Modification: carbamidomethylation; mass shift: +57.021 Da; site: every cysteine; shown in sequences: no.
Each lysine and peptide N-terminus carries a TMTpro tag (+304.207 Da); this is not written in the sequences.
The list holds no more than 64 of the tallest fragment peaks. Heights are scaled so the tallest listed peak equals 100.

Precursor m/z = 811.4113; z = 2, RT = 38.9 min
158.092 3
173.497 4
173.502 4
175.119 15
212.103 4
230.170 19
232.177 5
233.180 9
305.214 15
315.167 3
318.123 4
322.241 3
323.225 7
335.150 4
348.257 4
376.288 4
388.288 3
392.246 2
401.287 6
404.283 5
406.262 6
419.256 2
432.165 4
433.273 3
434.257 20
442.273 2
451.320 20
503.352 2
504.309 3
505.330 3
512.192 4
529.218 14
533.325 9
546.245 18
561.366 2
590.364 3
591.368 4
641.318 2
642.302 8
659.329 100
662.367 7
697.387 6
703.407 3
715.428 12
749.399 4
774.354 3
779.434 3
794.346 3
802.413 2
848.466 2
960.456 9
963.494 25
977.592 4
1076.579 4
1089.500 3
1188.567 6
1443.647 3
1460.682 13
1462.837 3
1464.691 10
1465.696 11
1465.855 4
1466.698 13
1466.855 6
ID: EVESVDLPNCR, 99%
Elemental formula: C61[13C]7H113N17[15N]2O24S
Precursor mass error: -1.3 ppm
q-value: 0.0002
Protein's organism: Rattus norvegicus
Assignments:
| m/z | ion |
|---|---|
| 158.092 | y1-NH3 |
| 175.119 | y1 |
| 212.103 | PN internal |
| 305.214 | cleaved tag |
| 318.123 | y2-NH3 |
| 335.150 | y2 |
| 406.262 | a1 |
| 432.165 | y3-NH3 |
| 434.257 | b1 |
| 505.330 | a2 |
| 529.218 | y4-NH3 |
| 533.325 | b2 |
| 546.245 | y4 |
| 642.302 | y5-NH3 |
| 659.329 | y5 |
| 662.367 | b3 |
| 749.399 | b4 |
| 774.354 | y6 |
| 802.413 | parent-H2O 2+ |
| 848.466 | b5 |
| 960.456 | y8 |
| 963.494 | b6 |
| 1076.579 | b7 |
| 1089.500 | y9 |
| 1188.567 | y10 |

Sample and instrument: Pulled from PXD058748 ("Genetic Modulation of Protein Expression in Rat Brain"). Species: Rattus norvegicus. Experimental condition: material: whole brain. Digest: trypsin. For these measurements the instrument was Orbitrap Fusion and fragmentation was done by HCD.